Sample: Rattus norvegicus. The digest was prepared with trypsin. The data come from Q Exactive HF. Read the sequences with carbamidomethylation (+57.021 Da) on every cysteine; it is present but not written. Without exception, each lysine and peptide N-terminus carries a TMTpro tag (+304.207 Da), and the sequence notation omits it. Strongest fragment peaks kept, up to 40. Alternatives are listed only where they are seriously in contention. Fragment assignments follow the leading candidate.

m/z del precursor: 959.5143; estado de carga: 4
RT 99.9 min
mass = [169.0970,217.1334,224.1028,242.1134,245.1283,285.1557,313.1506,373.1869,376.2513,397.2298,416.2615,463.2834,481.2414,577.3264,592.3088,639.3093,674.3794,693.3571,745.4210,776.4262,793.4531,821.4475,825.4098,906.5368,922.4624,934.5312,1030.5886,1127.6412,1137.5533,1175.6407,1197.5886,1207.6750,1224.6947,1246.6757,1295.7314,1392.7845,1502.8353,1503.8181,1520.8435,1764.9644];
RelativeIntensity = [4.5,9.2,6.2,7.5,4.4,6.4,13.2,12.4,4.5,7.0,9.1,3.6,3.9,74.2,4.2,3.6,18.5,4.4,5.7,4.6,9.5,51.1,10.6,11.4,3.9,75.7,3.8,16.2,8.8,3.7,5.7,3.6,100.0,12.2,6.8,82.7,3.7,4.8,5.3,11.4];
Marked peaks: y3 (416.2615) | y6 (745.4210) | y9 (1030.5886) | y10 (1127.6412) | y11 (1224.6947) | y12 (1295.7314) | y13 (1392.7845) | y14 (1520.8435) | y16 (1764.9644) | b1 (376.2513) | b2 (463.2834) | b3 (577.3264) | b4 (674.3794) | b5 (821.4475) | b6 (934.5312) | b9 (1175.6407) | b10 (1246.6757) | y11-NH3 (1207.6750) | y14-H2O (1502.8353) | y14-NH3 (1503.8181) | a5 (793.4531) | a6 (906.5368) | internal-AP (169.0970) | internal-PF-CO (217.1334) | internal-PSG-H2O (224.1028) | internal-PSG (242.1134) | internal-PF (245.1283) | internal-TNP (313.1506) | internal-PFQ (373.1869) | internal-PSGAPA (481.2414)
Potential peptides:
#1 ASNPFLPSGAPATGPSVTNPFQPAPPATLTLN[Deamidated]QLR, 95%
Modified residues: deamidation on N32 | Chemical formula: C167[13C]7H273N43[15N]2O52 | Matched intensity: 91% | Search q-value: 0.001 | From protein: Epsin-1 (Epn1, O88339) | Residues: 499-533 | Precursor neutral mass: 3834.028 Da | Stretches of unproven order: P7-G9, P11-N19, P20-F21, A27-L29, T30-N32, Q33-R35